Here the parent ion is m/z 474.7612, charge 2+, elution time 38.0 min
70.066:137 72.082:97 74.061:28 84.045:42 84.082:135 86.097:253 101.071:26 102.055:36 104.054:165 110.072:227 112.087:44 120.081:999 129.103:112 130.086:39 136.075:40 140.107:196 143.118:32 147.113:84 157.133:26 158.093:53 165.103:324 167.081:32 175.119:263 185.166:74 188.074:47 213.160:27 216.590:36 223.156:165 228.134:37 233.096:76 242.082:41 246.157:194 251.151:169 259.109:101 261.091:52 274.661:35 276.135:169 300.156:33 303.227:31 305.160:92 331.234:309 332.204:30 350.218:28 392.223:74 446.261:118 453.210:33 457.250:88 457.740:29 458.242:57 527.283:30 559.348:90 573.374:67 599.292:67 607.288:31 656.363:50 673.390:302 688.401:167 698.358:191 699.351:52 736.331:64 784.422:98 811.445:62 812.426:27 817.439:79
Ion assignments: 147.113 y1; 331.234 y2; 446.261 y3; 559.348 y4; 673.390 y5; 276.135 b2; 129.103 y1-18; 130.086 y1-17; 656.363 y5-17; 784.422 y6-17; 392.223 y6-18^2; 259.109 b2-17; 527.283 internal NLDK[Propionyl]; 84.045 imm Q-17; 84.082 imm K-17; 86.097 imm L/I; 101.071 imm Q; 120.081 imm F
Leading candidate: FQNLDK[Propionyl]K
Confidence in the match: 90%
PTMs: propionylation on K6
Molecular formula: C43H69N11O13
Monoisotopic mass: 947.5076 Da
Precursor mass error: +0.2 ppm
Bond coverage: 5 of 6
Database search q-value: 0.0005
Protein: Actin-related protein 2/3 complex subunit 1B (ARPC1B, O15143)
Measured neutral mass: 947.508 Da
Residues the ladder does not order: F1-Q2

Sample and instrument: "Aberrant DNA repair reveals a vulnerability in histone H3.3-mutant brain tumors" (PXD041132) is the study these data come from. Sampled organism(s): Homo sapiens. Sample details: strain: U2OS; material: cells (histone gel bands from total extract). Peptides were generated by digestion with trypsin. Fragmentation was carried out by HCD, with Q Exactive HF as the instrument.